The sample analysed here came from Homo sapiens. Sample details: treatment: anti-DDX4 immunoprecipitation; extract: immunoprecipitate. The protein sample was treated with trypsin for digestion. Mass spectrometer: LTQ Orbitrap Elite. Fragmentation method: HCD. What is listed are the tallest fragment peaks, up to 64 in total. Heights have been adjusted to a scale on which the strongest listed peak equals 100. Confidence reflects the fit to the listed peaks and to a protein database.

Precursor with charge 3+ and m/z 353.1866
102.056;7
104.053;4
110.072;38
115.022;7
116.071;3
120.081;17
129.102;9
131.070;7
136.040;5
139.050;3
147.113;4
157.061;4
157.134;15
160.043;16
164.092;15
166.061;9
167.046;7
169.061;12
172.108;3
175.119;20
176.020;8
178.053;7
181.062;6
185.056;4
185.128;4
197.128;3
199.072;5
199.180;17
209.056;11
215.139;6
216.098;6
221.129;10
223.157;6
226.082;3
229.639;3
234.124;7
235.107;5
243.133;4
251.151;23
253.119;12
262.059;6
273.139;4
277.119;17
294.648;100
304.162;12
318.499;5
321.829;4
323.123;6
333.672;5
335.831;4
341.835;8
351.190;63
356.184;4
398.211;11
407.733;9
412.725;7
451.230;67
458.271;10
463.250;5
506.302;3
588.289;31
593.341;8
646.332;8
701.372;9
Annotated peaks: 175.119 [y1], 304.162 [y2], 451.230 [y3], 588.289 [y4], 294.648 [y4^2+], 701.372 [y5], 351.190 [y5^2+], 407.733 [y6^2+], 463.250 [y7-H2O^2+], 226.082 [b2-H2O], 216.098 [a2], 215.139 [internal EL-CO], 223.157 [internal LH-CO], 243.133 [internal EL], 251.151 [internal LH], 277.119 [internal FE], 102.056 [imm(E)], 110.072 [imm(H)], 120.081 [imm(F)]
What it could be:
  NELLHFER (99%)
PTMs: none; Elemental formula: C47H72N14O14; Error: +2.6 ppm; Explained intensity: 58%; Bond coverage: 6 of 7; From protein: Basement membrane-specific heparan sulfate proteoglycan core protein (HSPG2, P98160); Protein positions: 3347-3354; Species: Homo sapiens; Residues the ladder does not order: N1-E2